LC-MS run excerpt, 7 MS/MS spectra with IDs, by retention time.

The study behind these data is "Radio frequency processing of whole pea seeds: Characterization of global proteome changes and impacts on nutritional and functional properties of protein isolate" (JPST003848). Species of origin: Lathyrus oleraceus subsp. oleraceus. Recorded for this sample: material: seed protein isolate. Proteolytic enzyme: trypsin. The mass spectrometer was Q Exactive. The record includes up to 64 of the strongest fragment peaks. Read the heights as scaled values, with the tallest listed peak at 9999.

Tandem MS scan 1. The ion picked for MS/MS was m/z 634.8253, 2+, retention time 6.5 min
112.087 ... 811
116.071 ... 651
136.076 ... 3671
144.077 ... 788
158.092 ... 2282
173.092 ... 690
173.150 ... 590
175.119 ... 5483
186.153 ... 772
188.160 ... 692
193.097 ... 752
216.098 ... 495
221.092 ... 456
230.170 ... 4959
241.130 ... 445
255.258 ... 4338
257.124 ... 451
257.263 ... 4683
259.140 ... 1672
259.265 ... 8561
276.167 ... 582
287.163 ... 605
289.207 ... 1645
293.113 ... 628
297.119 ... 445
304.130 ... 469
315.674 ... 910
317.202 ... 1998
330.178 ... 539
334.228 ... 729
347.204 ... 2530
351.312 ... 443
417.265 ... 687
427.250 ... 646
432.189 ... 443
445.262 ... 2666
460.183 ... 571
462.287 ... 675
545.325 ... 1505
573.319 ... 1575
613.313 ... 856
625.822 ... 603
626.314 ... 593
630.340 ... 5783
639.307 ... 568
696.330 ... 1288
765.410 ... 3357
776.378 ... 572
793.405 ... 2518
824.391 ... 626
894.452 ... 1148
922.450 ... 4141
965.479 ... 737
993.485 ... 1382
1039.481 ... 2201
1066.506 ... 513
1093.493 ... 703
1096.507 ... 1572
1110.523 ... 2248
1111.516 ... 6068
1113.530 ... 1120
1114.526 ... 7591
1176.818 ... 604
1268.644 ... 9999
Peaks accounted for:
m/z 175.12: y1 +R
m/z 276.17: y2 +T
m/z 347.20: y3 +A
m/z 639.31: y5 +YE
m/z 696.33: y6 +G
m/z 824.39: y7 +Q
m/z 317.20: b1 +[TMT6plex]-S
m/z 445.26: b2 +Q
m/z 573.32: b3 +Q
m/z 630.34: b4 +G
m/z 793.41: b5 +Y
m/z 922.45: b6 +E
m/z 993.49: b7 +A
m/z 158.09: y1-NH3
m/z 259.14: y2-NH3
m/z 330.18: y3-NH3
m/z 427.25: b2-H2O
m/z 613.31: b4-NH3
m/z 776.38: b5-NH3
m/z 289.21: a1
m/z 417.27: a2
m/z 545.33: a3
m/z 765.41: a5
m/z 894.45: a6
m/z 625.82: precursor-H2O 2+
m/z 626.31: precursor-NH3 2+
m/z 1268.64: precursor
m/z 112.09: imm R-NH3
m/z 136.08: imm Y
m/z 230.17: whole tag
Top hit: [TMT6plex]-SQQGYEATR, almost certain, 99%
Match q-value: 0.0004 | Organism: Pisum sativum

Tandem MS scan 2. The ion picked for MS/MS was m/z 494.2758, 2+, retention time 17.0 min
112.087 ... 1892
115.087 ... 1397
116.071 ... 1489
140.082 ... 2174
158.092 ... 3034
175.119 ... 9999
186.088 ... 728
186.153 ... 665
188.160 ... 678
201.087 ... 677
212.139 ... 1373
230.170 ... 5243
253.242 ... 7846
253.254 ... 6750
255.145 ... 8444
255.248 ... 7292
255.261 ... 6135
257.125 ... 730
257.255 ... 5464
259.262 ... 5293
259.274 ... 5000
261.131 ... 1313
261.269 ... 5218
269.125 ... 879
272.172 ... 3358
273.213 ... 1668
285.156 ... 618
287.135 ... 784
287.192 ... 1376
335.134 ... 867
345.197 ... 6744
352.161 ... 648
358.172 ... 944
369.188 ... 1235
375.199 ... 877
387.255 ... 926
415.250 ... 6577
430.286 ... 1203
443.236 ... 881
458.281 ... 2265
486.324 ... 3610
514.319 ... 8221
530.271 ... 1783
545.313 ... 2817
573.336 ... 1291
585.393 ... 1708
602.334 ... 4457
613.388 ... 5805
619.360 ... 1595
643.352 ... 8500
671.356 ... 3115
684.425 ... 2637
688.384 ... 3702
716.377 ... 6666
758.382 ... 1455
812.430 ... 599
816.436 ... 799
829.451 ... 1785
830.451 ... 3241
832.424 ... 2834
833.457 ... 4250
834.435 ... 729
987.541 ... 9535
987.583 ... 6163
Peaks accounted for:
m/z 175.12: y1 +R
m/z 272.17: y2 +P
m/z 443.24: y4 +GN
m/z 530.27: y5 +S
m/z 643.35: y6 +I
m/z 345.20: b1 +[TMT6plex]-D
m/z 458.28: b2 +I
m/z 545.31: b3 +S
m/z 602.33: b4 +G
m/z 716.38: b5 +N
m/z 158.09: y1-NH3
m/z 255.15: y2-NH3
m/z 369.19: y3-NH3
m/z 257.13: y5-NH3 2+
m/z 430.29: a2
m/z 688.38: a5
m/z 987.54: precursor
m/z 269.13: internal-GNP
m/z 112.09: imm R-NH3
m/z 230.17: whole tag
Top hit: [TMT6plex]-DISGNPR, almost certain, 99%
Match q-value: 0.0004
Probably co-isolated: [TMT6plex]-GQVVAER [z=2] - y3 375.20, b2 415.25, b3 514.32, y5 573.34, b4 613.39, b5 684.43

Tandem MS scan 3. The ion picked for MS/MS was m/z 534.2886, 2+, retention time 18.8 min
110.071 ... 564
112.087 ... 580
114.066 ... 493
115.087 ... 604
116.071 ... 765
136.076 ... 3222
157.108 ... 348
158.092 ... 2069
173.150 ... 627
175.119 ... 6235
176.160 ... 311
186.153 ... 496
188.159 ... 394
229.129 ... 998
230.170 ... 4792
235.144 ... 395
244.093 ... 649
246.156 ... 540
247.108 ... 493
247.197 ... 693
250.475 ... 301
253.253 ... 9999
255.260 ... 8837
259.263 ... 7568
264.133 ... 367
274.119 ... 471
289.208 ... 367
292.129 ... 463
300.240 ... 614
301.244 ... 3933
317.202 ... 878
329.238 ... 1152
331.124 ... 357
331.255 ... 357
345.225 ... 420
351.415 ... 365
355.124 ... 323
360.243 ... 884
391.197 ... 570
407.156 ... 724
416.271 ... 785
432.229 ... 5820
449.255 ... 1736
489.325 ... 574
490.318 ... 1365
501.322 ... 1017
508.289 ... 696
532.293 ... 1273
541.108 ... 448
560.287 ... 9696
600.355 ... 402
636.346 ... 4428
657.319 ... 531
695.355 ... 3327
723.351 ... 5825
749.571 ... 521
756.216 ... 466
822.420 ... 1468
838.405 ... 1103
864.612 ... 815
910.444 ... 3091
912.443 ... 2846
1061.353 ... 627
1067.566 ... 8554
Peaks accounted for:
m/z 175.12: y1 +R
m/z 246.16: y2 +A
m/z 345.23: y3 +V
m/z 508.29: y4 +Y
m/z 636.35: y5 +Q
m/z 317.20: b1 +[TMT6plex]-S
m/z 432.23: b2 +D
m/z 560.29: b3 +Q
m/z 723.35: b4 +Y
m/z 822.42: b5 +V
m/z 157.11: y1-H2O
m/z 158.09: y1-NH3
m/z 229.13: y2-NH3
m/z 289.21: a1
m/z 532.29: a3
m/z 695.36: a4
m/z 1067.57: precursor
m/z 391.20: internal-QYV
m/z 407.16: internal-DQY
m/z 112.09: imm R-NH3
m/z 136.08: imm Y
m/z 230.17: whole tag
Top hit: [TMT6plex]-SDQYVAR, almost certain, 99%
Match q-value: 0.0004 | Organism: Pisum sativum

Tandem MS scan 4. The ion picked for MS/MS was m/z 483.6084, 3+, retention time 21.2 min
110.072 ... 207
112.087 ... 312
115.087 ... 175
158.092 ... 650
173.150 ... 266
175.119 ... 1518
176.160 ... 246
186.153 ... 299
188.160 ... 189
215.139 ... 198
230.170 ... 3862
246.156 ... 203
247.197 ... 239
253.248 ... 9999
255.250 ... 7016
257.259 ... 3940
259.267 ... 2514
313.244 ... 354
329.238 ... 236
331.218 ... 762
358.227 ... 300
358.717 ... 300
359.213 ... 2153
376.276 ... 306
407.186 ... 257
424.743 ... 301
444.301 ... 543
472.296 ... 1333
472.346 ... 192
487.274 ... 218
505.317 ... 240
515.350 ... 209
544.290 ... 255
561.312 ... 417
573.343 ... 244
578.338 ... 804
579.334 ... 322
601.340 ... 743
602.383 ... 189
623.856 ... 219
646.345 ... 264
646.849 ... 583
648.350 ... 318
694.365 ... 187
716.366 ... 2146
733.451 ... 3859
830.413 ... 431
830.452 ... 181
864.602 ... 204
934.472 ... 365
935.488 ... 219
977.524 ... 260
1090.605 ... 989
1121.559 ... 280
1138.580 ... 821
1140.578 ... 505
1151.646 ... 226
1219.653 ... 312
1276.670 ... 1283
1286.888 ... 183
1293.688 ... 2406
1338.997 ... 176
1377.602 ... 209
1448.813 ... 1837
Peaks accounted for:
m/z 175.12: y1 +R
m/z 733.45: y4 +NSK[TMT6plex]
m/z 424.74: y5 2+ +D
m/z 977.52: y6 +E
m/z 1090.61: y7 +I
m/z 359.21: b1 +[TMT6plex]-E
m/z 472.30: b2 +I
m/z 601.34: b3 +E
m/z 716.37: b4 +D
m/z 830.41: b5 +N
m/z 158.09: y1-NH3
m/z 515.35: y2-NH3
m/z 602.38: y3-NH3
m/z 358.23: y4-H2O 2+
m/z 358.72: y4-NH3 2+
m/z 331.22: a1
m/z 444.30: a2
m/z 573.34: a3
m/z 1448.81: precursor
m/z 112.09: imm R-NH3
m/z 230.17: whole tag
Top hit: [TMT6plex]-EIEDNSK[TMT6plex]R, almost certain, 99%
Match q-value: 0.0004

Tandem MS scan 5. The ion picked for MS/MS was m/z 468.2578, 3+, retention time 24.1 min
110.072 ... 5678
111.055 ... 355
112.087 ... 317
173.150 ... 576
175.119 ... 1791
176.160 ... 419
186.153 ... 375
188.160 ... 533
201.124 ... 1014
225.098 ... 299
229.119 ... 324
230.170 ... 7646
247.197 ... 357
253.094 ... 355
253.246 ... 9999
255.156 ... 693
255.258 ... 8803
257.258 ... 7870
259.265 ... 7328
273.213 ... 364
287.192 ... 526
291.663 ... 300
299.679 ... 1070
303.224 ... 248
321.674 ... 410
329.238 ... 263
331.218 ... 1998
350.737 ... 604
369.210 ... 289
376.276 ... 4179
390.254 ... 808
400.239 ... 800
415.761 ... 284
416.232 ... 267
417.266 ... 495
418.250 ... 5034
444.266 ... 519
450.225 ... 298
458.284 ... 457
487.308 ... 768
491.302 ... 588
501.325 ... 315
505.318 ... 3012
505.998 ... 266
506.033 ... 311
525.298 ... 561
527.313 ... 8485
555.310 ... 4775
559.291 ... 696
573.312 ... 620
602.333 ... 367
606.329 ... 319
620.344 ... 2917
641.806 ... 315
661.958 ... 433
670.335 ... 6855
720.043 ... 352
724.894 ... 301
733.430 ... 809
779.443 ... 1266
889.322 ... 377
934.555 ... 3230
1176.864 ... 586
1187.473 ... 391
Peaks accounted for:
m/z 376.28: y1 +K[TMT6plex]
m/z 505.32: y2 +E
m/z 620.34: y3 +D
m/z 733.43: y4 +L
m/z 331.22: b1 +[TMT6plex]-T
m/z 418.25: b2 +S
m/z 555.31: b3 +H
m/z 670.34: b4 +D
m/z 487.31: y2-H2O
m/z 602.33: y3-H2O
m/z 400.24: b2-H2O
m/z 303.22: a1
m/z 390.25: a2
m/z 527.31: a3
m/z 201.12: internal-DL-CO
m/z 225.10: internal-SH
m/z 229.12: internal-DL
m/z 253.09: internal-HD
m/z 110.07: imm H
m/z 230.17: whole tag
Top hit: [TMT6plex]-TSHDLDEK[TMT6plex], almost certain, 98%
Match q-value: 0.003 | Organism: Pisum sativum

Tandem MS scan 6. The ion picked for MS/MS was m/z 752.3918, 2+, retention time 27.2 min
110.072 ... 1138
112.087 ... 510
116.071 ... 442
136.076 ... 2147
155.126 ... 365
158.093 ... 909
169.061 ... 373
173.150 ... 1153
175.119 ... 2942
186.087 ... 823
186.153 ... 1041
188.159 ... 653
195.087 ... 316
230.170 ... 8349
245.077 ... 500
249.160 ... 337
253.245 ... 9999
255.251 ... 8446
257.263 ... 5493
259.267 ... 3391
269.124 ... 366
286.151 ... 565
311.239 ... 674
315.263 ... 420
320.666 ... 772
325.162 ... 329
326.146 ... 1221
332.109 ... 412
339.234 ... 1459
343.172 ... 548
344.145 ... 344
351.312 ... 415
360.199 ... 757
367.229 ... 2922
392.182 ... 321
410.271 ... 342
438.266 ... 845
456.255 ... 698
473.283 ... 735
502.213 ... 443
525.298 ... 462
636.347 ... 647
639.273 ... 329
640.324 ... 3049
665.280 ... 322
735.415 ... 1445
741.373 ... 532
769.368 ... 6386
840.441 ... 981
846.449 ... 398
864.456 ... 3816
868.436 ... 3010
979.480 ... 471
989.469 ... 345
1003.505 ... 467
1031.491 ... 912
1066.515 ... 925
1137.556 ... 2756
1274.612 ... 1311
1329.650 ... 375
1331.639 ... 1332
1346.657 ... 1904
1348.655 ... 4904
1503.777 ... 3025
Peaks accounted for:
m/z 175.12: y1 +R
m/z 360.20: y3 +GQ
m/z 473.28: y4 +L
m/z 636.35: y5 +Y
m/z 735.42: y6 +V
m/z 864.46: y7 +E
m/z 979.48: y8 +D
m/z 1066.52: y9 +S
m/z 1137.56: y10 +A
m/z 367.23: b1 +[TMT6plex]-H
m/z 438.27: b2 +A
m/z 525.30: b3 +S
m/z 640.32: b4 +D
m/z 769.37: b5 +E
m/z 868.44: b6 +V
m/z 1031.49: b7 +Y
m/z 158.09: y1-NH3
m/z 286.15: y2-NH3
m/z 343.17: y3-NH3
m/z 456.26: y4-NH3
m/z 846.45: y7-H2O
m/z 339.23: a1
m/z 410.27: a2
m/z 741.37: a5
m/z 840.44: a6
m/z 1003.51: a7
m/z 1503.78: precursor
m/z 332.11: internal-SDE
m/z 344.15: internal-DEV
m/z 392.18: internal-EVY
m/z 110.07: imm H
m/z 112.09: imm R-NH3
m/z 136.08: imm Y
m/z 230.17: whole tag
Top hit: [TMT6plex]-HASDEVYLGQR, almost certain, 99%
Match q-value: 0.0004

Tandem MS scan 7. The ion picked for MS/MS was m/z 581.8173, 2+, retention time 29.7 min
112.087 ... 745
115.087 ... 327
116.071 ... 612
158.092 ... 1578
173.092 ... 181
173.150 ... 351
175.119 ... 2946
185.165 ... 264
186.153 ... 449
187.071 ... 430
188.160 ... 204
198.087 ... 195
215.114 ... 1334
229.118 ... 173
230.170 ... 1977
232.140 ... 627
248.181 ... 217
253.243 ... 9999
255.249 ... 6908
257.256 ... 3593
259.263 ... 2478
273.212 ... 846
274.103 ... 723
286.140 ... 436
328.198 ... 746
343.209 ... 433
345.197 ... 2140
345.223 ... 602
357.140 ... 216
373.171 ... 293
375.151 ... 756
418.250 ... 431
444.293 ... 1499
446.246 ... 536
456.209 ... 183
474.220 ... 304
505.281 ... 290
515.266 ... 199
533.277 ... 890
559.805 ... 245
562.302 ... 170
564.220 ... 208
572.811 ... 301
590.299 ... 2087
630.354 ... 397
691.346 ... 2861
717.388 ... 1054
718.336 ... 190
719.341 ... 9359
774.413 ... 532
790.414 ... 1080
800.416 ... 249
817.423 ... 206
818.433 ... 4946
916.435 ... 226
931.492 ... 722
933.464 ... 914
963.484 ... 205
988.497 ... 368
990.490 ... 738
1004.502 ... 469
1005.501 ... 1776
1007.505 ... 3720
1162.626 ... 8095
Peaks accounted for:
m/z 175.12: y1 +R
m/z 232.14: y2 +G
m/z 345.22: y3 +L
m/z 444.29: y4 +V
m/z 630.35: y6 +GE
m/z 717.39: y7 +S
m/z 818.43: y8 +T
m/z 345.20: b1 +[TMT6plex]-D
m/z 446.25: b2 +T
m/z 533.28: b3 +S
m/z 590.30: b4 +G
m/z 719.34: b5 +E
m/z 931.49: b7 +VL
m/z 158.09: y1-NH3
m/z 215.11: y2-NH3
m/z 328.20: y3-NH3
m/z 515.27: b3-H2O
m/z 418.25: a2
m/z 505.28: a3
m/z 562.30: a4
m/z 691.35: a5
m/z 572.81: precursor-H2O 2+
m/z 1162.63: precursor
m/z 274.10: internal-SGE
m/z 286.14: internal-GEV
m/z 373.17: internal-SGEV
m/z 375.15: internal-TSGE
m/z 112.09: imm R-NH3
m/z 230.17: whole tag
Top hit: [TMT6plex]-DTSGEVLGR, almost certain, 99%
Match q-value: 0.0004 | Organism: Pisum sativum